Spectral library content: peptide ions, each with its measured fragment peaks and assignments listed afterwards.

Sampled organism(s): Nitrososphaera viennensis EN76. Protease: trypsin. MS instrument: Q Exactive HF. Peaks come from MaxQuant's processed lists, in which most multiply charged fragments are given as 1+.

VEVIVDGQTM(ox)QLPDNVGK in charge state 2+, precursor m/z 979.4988
147.113 27 y1
158.964 64
185.164 78 int(VI-CO)
186.124 28 y2-H2O
187.108 11 y2-NH3
201.123 55 a2
204.134 155 y2
213.087 11 int(PD)
213.160 94 int(VI)
229.118 482 b2
288.092 19
300.193 19 a3
301.114 11 int(DGQ)
303.202 55 y3
303.879 20
312.228 25 int(VIV)
324.191 12 int(EVI-H2O)
327.130 45 int(PDN)
328.186 649 b3
340.223 11
342.202 54 int(EVI)
377.149 18 int(QTM(ox))
382.234 13
398.204 33
413.275 90 a4
417.245 90 y4
423.261 12 b4-H2O
426.198 54 int(PDNV)
427.256 54 int(VIVD)
441.270 260 b4
441.302 13
466.193 12
475.086 11
483.220 20 int(PDNVG)
490.234 18 int(TM(ox)QL)
500.238 13
501.231 29
511.288 11
512.346 13 a5
531.183 10
532.273 18 y5
539.283 14
540.338 26 b5
611.311 45 y6-H2O
612.300 65 y6-NH3
628.296 11
629.325 999 y6
650.312 11
655.365 26 b6
659.246 19
665.362 23
675.313 32
677.259 30
726.343 16
727.360 12
741.376 15
742.409 155 y7
751.365 10
772.330 12
790.342 55
825.408 14
840.450 14 b8
853.443 52 y8-NH3
870.467 39 y8
871.395 15
889.405 60
893.868 11
924.486 11
953.507 15 y9-CH4SO
985.584 15
1002.495 13
1017.504 62 y9
1029.541 11
1054.552 49 y10-CH4SO
1100.506 14
1118.552 117 y10
1215.533 17
1216.583 20 b11
1229.578 12 y11-NH3
1239.633 93 y12-CH4SO
1247.609 16
1286.614 25 y12-NH3
1303.633 155 y12
1305.627 21
1308.053 10
1312.055 12
1329.671 20 b12
1331.671 16
1354.654 118 y13-CH4SO
1401.641 45 y13-NH3
1418.658 278 y13
1436.695 15
1439.671 12
1453.726 82 y14-CH4SO
1499.723 14 y14-H2O
1517.728 174 y14
1519.718 28
1566.801 13
1630.811 30 y15
Reliability: near certain